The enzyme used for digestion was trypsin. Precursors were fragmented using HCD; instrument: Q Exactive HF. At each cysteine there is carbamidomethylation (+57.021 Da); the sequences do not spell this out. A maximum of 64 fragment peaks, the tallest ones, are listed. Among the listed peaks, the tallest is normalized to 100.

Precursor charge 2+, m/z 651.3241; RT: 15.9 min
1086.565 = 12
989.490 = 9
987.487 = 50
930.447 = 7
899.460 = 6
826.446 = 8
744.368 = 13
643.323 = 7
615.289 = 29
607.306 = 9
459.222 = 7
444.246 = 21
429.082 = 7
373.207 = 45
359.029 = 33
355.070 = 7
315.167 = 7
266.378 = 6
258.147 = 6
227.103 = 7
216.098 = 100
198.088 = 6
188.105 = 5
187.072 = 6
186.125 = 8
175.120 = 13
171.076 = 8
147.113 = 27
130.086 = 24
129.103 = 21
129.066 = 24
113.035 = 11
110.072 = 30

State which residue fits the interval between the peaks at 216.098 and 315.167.
The distance between the peaks is 99.069, which fits the residue mass of valine (V), 99.068.

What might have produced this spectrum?
TNVGSVHYAPEK
Estimated probability: 90%

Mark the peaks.
216.098	b(2)
987.487	y(9)
373.207	y(3)
110.072	H immonium
147.113	y(1)
130.086	y(1)-NH3
129.103	y(1)-H2O
444.246	y(4)
744.368	y(6)
1086.565	y(10)
607.306	y(5)
315.167	b(3)
459.222	b(5)
227.103	internal-PE
258.147	y(2)-H2O
198.088	b(2)-H2O
188.105	a(2)

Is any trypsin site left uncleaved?
None present.

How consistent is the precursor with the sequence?
The m/z should be 651.3279 in theory, so the error is -5.8 ppm.

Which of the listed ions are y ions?
y1, y3, y4, y5, y6, y9 and y10.

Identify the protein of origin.
MHD domain-containing protein (SMACR_05058, A0A8S8ZRV0), residues 327 to 338.